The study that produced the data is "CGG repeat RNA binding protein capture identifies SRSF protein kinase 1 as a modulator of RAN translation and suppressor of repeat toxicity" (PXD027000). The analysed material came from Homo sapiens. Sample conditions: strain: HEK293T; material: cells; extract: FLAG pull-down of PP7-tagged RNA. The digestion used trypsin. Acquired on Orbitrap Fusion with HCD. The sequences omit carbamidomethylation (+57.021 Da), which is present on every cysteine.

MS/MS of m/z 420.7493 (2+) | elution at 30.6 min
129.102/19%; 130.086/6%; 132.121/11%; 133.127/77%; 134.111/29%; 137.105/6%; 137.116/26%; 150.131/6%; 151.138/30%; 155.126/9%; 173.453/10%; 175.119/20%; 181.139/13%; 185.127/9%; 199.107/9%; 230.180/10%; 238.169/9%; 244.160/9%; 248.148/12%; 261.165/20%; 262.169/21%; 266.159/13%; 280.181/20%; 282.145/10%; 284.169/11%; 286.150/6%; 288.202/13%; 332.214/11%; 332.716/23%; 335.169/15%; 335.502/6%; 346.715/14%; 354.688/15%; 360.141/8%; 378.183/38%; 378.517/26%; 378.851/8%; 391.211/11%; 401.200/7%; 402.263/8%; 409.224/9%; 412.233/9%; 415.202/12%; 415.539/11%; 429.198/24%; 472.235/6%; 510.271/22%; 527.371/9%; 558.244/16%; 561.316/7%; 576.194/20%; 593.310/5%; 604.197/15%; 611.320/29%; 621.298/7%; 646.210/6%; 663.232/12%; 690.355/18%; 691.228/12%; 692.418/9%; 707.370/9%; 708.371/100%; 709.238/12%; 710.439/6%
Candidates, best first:
- K[Label:2H(4)]PTTEEK[Label:2H(4)] [secure]
Calculated mass: 839.4840 Da
Precursor mass error: +0.0 ppm
Explained intensity: 46%
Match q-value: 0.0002
Protein: Large ribosomal subunit protein uL4 (RPL4, P36578)
Location: 417-423
Explained peaks:
133.127 y1-H2O
134.111 y1-NH3
151.138 y1
230.180 b2
262.169 y2-H2O
280.181 y2
354.688 y6^2+
360.141 internal-TEE
391.211 y3-H2O
409.224 y3
412.233 precursor-NH3^2+
429.198 internal-PTTE
510.271 y4
558.244 internal-PTTEE
561.316 b5
593.310 y5-H2O
611.320 y5
690.355 b6
708.371 y6